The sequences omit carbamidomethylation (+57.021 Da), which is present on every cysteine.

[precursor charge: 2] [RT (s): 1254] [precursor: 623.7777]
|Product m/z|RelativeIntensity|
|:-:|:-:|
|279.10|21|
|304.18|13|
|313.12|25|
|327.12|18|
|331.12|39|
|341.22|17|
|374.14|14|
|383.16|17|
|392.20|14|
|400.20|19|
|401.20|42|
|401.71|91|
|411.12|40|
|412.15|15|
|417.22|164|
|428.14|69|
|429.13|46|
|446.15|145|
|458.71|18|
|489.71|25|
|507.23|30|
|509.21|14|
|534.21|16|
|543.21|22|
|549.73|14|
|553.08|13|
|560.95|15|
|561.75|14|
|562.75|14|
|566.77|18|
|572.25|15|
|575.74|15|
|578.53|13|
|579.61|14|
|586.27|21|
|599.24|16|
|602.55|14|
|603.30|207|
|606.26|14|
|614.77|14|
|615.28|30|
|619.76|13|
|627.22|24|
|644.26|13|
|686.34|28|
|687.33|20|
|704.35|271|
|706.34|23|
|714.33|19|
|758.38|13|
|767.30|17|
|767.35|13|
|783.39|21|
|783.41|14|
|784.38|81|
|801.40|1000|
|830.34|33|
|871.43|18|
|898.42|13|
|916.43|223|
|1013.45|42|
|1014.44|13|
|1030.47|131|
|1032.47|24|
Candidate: DTNDPTWNQR
Reliability: 99%
Also possible: none in contention
Calculated mass: 1245.5374 Da
Precursor error: +2.7 ppm
Matched intensity: 79%
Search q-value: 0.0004
Precursor neutral mass: 1245.541 Da
Stretches of unproven order: D1-T2, N8-R10
Interpreted peaks:
mz,ion
313.12,b3-H2O
331.12,b3
392.20,y6-H2O++
400.20,y3-NH3
401.20,y6++
417.22,y3
428.14,b4-H2O
446.15,b4
458.71,y7++
507.23,y8-NH3++
543.21,b5
586.27,y4-NH3
603.30,y4
614.77,parent-H2O++
627.22,b6-NH3
644.26,b6
686.34,y5-H2O
687.33,y5-NH3
704.35,y5
783.39,y6-H2O
784.38,y6-NH3
801.40,y6
830.34,b7
898.42,y7-H2O
916.43,y7
1013.45,y8-NH3
1030.47,y8

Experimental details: The material is from Adineta vaga. Experimental condition: material: whole animal soluble protein extract. Proteins were subjected to digestion with trypsin. Instrument | timsTOF Pro.